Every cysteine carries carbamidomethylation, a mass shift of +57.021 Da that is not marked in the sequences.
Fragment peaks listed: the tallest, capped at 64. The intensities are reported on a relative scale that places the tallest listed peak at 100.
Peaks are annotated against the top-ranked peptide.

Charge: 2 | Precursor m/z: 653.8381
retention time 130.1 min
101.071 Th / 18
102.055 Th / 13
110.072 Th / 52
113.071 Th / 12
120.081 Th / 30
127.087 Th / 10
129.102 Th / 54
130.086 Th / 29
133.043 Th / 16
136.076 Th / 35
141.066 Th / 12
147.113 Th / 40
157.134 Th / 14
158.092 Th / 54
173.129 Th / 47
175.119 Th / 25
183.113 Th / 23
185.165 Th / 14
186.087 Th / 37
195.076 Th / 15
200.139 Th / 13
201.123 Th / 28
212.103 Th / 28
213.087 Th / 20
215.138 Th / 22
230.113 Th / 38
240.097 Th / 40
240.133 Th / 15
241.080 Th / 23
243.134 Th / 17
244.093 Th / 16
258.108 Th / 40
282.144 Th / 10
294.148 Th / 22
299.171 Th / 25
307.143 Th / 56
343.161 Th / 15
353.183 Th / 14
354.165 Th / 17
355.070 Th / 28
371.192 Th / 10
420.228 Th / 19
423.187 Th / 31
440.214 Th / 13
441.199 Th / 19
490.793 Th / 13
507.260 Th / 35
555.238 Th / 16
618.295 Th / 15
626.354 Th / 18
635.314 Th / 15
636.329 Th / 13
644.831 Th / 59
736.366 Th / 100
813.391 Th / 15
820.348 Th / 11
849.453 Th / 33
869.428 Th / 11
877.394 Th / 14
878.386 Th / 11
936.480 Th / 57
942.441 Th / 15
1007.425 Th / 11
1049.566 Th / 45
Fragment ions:
| m/z | ion |
|---|---|
| 736.37 | y(6) |
| 644.83 | precursor-H2O++ |
| 936.48 | y(8) |
| 307.14 | y(2) |
| 129.10 | y(1)-H2O |
| 173.13 | internal LS-CO |
| 1049.57 | y(9) |
| 240.10 | b(2)-H2O |
| 147.11 | y(1) |
| 258.11 | b(2) |
| 230.11 | a(2) |
| 507.26 | y(4) |
| 849.45 | y(7) |
| 130.09 | y(1)-NH3 |
| 201.12 | internal LS |
| 241.08 | b(2)-NH3 |
| 183.11 | internal LS-H2O |
| 215.14 | internal IT |
| 441.20 | b(4)-NH3 |
| 420.23 | y(3) |
| 101.07 | a(1) |
| 354.17 | b(3)-NH3 |
| 243.13 | internal EL |
| 133.04 | C(cam) immonium |
| 618.30 | y(5)-NH3 |
| 635.31 | y(5) |
| 353.18 | b(3)-H2O |
| 440.21 | b(4)-H2O |
| 102.06 | E immonium |
| 869.43 | b(8)-H2O |
| 371.19 | b(3) |
Sequence: QELSITQSLCK (confidence 0.99)
Modifications: only the fixed ones; Formula: C54H95N15O20S; Calculated monoisotopic mass: 1305.6599 Da; Precursor mass error: +1.4 ppm; Explained intensity: 59%; Bonds covered: 9 of 10; Species: Homo sapiens; Order not shown by the fragments: Q1-E2

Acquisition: Taxonomy: Homo sapiens. Experimental condition: material: ejaculated spermatozoa. Peptides were generated by digestion with trypsin. Fragmentation was carried out by HCD.